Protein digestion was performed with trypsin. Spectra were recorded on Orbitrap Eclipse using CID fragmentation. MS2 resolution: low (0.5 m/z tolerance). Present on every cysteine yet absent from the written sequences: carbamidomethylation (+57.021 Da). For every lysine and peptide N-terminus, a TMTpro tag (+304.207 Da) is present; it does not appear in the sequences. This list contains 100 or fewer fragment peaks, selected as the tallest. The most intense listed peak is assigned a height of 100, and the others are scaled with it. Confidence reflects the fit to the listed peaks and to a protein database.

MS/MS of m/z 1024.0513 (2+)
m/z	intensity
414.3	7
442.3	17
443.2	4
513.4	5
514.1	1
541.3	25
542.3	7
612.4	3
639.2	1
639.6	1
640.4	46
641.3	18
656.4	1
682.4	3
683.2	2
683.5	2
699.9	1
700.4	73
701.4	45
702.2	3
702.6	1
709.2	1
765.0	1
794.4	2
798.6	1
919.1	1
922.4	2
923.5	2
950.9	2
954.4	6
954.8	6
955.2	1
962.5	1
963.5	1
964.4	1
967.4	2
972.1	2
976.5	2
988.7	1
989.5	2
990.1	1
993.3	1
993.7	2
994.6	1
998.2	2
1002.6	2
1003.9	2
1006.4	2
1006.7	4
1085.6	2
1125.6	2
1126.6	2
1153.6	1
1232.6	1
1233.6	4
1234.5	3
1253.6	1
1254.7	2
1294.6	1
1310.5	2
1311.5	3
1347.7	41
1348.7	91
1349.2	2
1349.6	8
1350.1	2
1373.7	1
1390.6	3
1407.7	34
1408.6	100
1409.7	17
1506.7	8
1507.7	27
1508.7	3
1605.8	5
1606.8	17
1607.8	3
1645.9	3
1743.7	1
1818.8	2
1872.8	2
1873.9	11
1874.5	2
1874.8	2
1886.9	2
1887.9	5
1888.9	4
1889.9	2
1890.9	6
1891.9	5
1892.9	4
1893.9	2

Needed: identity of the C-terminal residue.
R, arginine.

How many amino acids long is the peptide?
It contains 16 residues.

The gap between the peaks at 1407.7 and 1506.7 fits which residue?
The difference is 99.0, which corresponds to valine (V), residue mass 99.1.

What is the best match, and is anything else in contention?
  HVVPGGAYFDPTVLDR: 99%

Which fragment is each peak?
m/z 414.3: a(1)
m/z 442.3: b(1)
m/z 443.2: b(1) isotope
m/z 513.4: a(2)
m/z 541.3: b(2)
m/z 542.3: b(2) isotope
m/z 612.4: a(3)
m/z 640.4: b(3)
m/z 641.3: b(3) isotope
m/z 682.4: y(6)-H2O
m/z 700.4: y(6)
m/z 1085.6: b(8)
m/z 1125.6: y(9)
m/z 1310.5: y(12)
m/z 1347.7: b(10)
m/z 1390.6: y(13)-NH3
m/z 1407.7: y(13)
m/z 1506.7: y(14)
m/z 1605.8: y(15)

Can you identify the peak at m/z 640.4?
m/z 640.4 is b(3): the first 3 residues (HVV), charge 1+.

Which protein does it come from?
Aldehyde dehydrogenase (KY5_2591, A0A291Q7D2), residues 382 to 397.

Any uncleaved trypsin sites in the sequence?
There are none.